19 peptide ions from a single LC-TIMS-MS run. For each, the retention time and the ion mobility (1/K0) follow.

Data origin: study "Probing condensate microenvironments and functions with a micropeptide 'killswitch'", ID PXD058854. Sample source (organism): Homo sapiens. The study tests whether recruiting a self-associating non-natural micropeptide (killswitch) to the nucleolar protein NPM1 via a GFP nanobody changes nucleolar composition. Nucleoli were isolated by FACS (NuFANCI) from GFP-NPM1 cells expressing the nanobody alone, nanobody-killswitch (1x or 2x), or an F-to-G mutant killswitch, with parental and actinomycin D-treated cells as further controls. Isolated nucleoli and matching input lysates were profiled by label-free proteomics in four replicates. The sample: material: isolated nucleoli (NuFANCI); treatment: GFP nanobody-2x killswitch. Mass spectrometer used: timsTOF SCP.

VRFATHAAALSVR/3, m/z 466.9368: 23.0 min, 1/K0 0.837
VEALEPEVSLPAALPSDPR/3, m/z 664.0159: 43.2 min, 1/K0 0.887
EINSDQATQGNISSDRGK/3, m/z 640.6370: 13.7 min, 1/K0 0.816
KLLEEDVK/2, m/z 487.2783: 17.0 min, 1/K0 0.850
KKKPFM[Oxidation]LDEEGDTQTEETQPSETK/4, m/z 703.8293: 18.1 min, 1/K0 0.879
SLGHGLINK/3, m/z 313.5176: 18.1 min, 1/K0 0.706
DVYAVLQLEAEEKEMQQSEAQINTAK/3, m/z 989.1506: 47.0 min, 1/K0 1.189
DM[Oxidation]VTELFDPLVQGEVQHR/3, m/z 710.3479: 48.3 min, 1/K0 0.924
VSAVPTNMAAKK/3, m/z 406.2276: 16.5 min, 1/K0 0.719
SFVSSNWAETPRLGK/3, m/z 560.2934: 35.5 min, 1/K0 0.809
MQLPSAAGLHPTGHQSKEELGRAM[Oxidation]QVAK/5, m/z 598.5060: 30.4 min, 1/K0 0.907
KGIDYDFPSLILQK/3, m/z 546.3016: 46.8 min, 1/K0 0.835
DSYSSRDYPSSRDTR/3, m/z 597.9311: 12.3 min, 1/K0 0.845
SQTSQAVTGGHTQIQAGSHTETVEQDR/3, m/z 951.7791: 17.0 min, 1/K0 1.084
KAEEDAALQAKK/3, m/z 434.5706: 11.2 min, 1/K0 0.719
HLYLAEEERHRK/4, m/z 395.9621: 12.3 min, 1/K0 0.682
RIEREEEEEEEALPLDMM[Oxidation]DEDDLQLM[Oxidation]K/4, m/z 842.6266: 39.8 min, 1/K0 0.904
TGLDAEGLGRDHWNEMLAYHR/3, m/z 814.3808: 34.7 min, 1/K0 0.999
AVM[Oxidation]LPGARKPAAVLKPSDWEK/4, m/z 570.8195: 31.3 min, 1/K0 0.914